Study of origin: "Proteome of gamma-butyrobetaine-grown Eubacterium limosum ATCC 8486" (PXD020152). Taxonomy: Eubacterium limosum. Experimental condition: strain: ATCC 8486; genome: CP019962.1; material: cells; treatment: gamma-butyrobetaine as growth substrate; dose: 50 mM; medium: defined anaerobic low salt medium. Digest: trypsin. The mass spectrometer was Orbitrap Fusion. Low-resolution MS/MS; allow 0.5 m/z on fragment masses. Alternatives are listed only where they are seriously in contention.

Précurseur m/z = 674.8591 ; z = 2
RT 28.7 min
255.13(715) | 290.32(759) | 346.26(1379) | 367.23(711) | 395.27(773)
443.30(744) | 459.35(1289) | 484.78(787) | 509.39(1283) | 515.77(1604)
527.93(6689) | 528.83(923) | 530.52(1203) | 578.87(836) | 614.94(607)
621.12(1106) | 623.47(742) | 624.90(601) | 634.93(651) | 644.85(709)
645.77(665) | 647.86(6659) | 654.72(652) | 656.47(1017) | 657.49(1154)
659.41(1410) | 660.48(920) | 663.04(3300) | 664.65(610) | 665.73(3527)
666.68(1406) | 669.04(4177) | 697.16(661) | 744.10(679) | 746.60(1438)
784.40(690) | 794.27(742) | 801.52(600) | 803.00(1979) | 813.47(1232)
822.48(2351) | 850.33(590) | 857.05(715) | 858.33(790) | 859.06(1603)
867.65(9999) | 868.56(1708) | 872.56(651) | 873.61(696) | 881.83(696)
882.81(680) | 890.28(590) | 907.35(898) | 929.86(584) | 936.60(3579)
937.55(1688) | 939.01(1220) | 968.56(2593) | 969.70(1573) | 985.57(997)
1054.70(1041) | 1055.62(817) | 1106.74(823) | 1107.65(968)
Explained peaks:
936.60  y(8)
665.73  parent-H2O²⁺
822.48  y(7)
937.55  y(8)+i
659.41  y(6)
346.26  y(3)
459.35  y(4)
509.39  b(5)-H2O
530.52  y(5)
985.57  b(9)-H2O
1106.74  y(10)
395.27  b(4)-H2O
872.56  b(8)-H2O
801.52  b(7)-H2O
Proposed sequence: ELGLNYEAIQAK
Confidence: 99%
Molecular formula: C60H97N15O20
Error: +0.2 ppm
Explained intensity: 23%
Bond coverage: 7 of 11
Neutral mass: 1347.704 Da
Order not shown by the fragments: E1-L2, G3-L4, Q10-K12